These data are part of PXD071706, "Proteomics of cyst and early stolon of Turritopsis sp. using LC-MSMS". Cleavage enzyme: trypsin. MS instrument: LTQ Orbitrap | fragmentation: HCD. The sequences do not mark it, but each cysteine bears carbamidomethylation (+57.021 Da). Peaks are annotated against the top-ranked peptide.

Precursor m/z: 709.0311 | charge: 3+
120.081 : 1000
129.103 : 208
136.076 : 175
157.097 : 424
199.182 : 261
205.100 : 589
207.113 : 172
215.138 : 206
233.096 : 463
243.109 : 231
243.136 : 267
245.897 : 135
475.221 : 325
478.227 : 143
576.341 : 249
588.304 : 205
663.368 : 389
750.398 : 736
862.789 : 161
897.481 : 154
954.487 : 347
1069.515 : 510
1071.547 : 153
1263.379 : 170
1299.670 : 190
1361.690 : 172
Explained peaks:
576.34,y5+
663.37,y6+ +S
750.40,y7+ +S
954.49,y9+ +GF
1069.52,y10+ +D
233.10,b2+ +TM
475.22,b4+ +LE
588.30,b5+ +L
129.10,y1-H2O+
205.10,a2+
243.11,internal NQ
120.08,imm(F)
Proposed sequence: TMLELLNQLDGFSSTSQIK
Probability: 0.99
PTMs: none; Formula: C92H153N23O32S; Calculated mass: 2124.0773 Da; Precursor mass error: -2.7 ppm; Share of listed intensity explained: 65%; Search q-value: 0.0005; Precursor neutral mass: 2124.071 Da